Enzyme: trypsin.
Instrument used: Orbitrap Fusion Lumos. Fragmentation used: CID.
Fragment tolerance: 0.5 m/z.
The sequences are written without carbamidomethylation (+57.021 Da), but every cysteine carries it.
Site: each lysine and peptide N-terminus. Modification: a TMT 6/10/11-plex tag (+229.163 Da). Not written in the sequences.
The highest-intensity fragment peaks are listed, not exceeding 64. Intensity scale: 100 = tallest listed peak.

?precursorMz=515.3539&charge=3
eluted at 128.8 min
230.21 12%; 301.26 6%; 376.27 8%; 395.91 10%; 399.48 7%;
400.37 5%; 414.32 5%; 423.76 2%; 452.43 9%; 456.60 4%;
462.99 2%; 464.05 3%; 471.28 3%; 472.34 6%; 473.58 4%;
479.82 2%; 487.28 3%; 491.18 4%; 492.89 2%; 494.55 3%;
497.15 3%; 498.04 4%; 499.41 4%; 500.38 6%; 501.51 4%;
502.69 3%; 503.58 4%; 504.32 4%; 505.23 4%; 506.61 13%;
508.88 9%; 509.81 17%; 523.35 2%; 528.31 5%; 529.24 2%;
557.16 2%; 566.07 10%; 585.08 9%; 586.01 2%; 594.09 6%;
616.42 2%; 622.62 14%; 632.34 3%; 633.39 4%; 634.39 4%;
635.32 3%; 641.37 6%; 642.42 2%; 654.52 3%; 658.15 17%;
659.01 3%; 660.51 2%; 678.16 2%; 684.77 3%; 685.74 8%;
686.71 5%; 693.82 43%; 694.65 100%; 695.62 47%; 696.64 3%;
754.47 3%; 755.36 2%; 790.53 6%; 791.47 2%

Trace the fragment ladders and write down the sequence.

The precursor, m/z 515.3539 with charge state 3+, has neutral mass 1543.040 Da.

b series, read from the N-terminus, beginning at a proton (1.007):
b1 301.26: +300.25 = A with the terminal +229.16
b2 414.32: +113.06 = L/I
b3 528.31: +113.99 = N
b4 641.37: +113.06 = L/I
b5 754.47: +113.10 = L/I
The whole peptide (MH+ - H2O) lies 771.57 above the last b ion, matching an unresolved gap

What the steps support is ALNLL[gap 771.57]; they leave the rest open. L = Leu or Ile.

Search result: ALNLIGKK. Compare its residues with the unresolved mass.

771.57 = GK[TMT6plex]K[TMT6plex] (calculated 771.537)
Total: 1543.043 Da calculated, 1543.040 Da from the precursor.

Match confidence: high, 99%
Fragment annotation:
- 301.26: b(1)
- 376.27: y(1)
- 395.91: y(3)(2+)
- 414.32: b(2)
- 452.43: y(4)(2+)
- 508.88: y(5)(2+)
- 528.31: b(3)
- 529.24: b(3) 13C
- 566.07: y(6)(2+)
- 585.08: b(7)(2+)
- 622.62: y(7)(2+)
- 641.37: b(4)
- 642.42: b(4) 13C
- 754.47: b(5)
- 790.53: y(3)
- 791.47: y(3) 13C